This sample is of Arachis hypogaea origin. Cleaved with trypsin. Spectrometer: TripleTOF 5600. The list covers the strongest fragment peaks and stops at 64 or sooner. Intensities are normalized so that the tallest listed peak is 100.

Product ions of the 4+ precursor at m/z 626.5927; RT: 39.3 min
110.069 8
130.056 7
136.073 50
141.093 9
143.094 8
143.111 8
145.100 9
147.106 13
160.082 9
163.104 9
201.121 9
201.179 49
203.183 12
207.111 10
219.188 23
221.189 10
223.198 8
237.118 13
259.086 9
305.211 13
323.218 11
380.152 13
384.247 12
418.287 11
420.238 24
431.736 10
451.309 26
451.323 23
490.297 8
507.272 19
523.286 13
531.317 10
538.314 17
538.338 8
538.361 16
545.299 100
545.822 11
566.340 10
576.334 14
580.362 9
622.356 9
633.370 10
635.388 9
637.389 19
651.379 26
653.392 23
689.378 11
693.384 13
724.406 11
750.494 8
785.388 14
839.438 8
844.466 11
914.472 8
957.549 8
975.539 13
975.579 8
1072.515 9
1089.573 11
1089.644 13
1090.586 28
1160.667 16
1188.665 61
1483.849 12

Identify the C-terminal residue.
K (lysine).

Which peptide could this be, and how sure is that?
(itraq8)-RN(deam)GQTLNVLVTYDAN(deam)SK(itraq8), probability 0.90

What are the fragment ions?
whole tag at 305.211 | b5++ at 431.736 | y1 at 451.323 | y2 at 538.361 | b7++ at 545.299 | b2 at 576.334 | b3 at 633.370 | b9++ at 651.379 | y4 at 724.406 | y5 at 839.438 | b5-H2O at 844.466 | b6-H2O at 957.549 | b6 at 975.539 | a8 at 1160.667 | b8 at 1188.665 | b11-H2O at 1483.849

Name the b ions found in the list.
b2, b3, b5, b6, b7, b8 and b9.

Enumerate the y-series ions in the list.
y1, y2, y4 and y5.

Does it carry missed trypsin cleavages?
After R1; 1 in total.

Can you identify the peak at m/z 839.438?
The signal at m/z 839.438 corresponds to y5, namely the last 5 residues (DANSK), charge 1+.